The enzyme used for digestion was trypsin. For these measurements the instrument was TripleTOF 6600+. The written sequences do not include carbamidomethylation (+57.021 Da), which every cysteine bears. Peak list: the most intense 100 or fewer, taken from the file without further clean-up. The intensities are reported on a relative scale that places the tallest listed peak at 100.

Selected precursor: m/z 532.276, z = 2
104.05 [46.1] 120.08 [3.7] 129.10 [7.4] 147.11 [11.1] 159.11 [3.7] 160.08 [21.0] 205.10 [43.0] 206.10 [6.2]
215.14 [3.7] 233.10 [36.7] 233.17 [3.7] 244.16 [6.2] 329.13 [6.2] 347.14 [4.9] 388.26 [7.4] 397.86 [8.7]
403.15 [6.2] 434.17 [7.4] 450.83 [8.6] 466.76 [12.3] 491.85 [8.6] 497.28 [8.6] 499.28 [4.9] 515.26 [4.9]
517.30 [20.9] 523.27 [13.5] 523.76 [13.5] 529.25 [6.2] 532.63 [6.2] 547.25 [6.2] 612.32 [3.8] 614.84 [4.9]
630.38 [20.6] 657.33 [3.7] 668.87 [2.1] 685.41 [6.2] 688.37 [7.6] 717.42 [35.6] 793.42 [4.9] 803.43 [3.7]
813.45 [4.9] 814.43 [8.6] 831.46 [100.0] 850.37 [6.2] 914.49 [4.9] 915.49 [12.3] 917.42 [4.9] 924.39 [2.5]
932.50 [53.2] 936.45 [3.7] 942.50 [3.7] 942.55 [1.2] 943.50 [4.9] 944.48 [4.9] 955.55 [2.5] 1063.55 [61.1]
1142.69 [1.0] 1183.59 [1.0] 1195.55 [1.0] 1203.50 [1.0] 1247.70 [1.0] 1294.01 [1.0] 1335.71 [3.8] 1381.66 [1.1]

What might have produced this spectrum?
{"MTNSLEQLK": "99%"}

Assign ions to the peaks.
- immonium M, 104.05
- y1-H2O, 129.10
- y1, 147.11
- a2, 205.10
- b2, 233.10
- b3-H2O, 329.13
- b3, 347.14
- y3, 388.26
- b4, 434.17
- y8 2+, 466.76
- y4-H2O, 499.28
- y4, 517.30
- precursor-H2O 2+, 523.27
- precursor-NH3 2+, 523.76
- b5-H2O, 529.25
- b5, 547.25
- y5, 630.38
- y6, 717.42
- y7-H2O, 813.45
- y7-NH3, 814.43
- y7, 831.46
- y8-H2O, 914.49
- y8-NH3, 915.49
- y8, 932.50
- precursor, 1063.55

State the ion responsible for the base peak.
m/z 831.46: y7, the last 7 residues (NSLEQLK), charge 1+.

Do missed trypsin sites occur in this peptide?
The peptide contains none.

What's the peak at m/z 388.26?
m/z 388.26: y3, the last 3 residues (QLK), charge 1+.

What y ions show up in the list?
y1, y3, y4, y5, y6, y7 and y8.